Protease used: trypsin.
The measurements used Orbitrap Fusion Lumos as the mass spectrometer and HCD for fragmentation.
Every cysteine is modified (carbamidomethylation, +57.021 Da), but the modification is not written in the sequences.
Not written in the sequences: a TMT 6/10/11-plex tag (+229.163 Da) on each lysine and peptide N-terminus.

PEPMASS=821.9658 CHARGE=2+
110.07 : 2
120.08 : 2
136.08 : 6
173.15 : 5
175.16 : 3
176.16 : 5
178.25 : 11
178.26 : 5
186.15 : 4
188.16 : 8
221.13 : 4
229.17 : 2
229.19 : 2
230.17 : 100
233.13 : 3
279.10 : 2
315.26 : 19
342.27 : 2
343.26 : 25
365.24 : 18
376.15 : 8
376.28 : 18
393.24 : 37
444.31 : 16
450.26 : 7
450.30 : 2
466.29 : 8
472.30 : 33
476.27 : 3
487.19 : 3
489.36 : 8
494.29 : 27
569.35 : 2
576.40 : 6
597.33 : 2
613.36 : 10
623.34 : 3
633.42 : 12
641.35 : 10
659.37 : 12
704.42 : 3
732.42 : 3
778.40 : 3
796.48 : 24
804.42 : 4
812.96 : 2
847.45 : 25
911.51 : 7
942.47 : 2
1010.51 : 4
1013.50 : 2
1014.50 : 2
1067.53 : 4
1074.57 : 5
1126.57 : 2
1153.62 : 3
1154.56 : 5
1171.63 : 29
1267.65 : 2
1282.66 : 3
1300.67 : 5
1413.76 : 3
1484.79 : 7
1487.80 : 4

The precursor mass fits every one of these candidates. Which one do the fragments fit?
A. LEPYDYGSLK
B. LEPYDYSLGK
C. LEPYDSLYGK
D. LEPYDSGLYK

A fits best. For the b and y ions, the match counts are 18 for A, 14 for B, 12 for C and 12 for D.

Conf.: near certain
Annotated peaks:
cleaved tag: 230.17
b2: 472.30
y8: 1171.63
b1: 343.26
b5: 847.45
y5: 796.48
a1: 315.26
y1: 376.28
a2: 444.31
y4: 633.42
int PYD: 376.15
y2: 489.36
y6: 911.51
y3: 576.40
Imm-Y: 136.08
y7: 1074.57
y9: 1300.67
b8: 1154.56
b7: 1067.53
b6: 1010.51
y9-H2O: 1282.66
a4: 704.42
y8-H2O: 1153.62
b4: 732.42
b9: 1267.65
b3: 569.35
int YD: 279.10
a8: 1126.57
precursor-H2O 2+: 812.96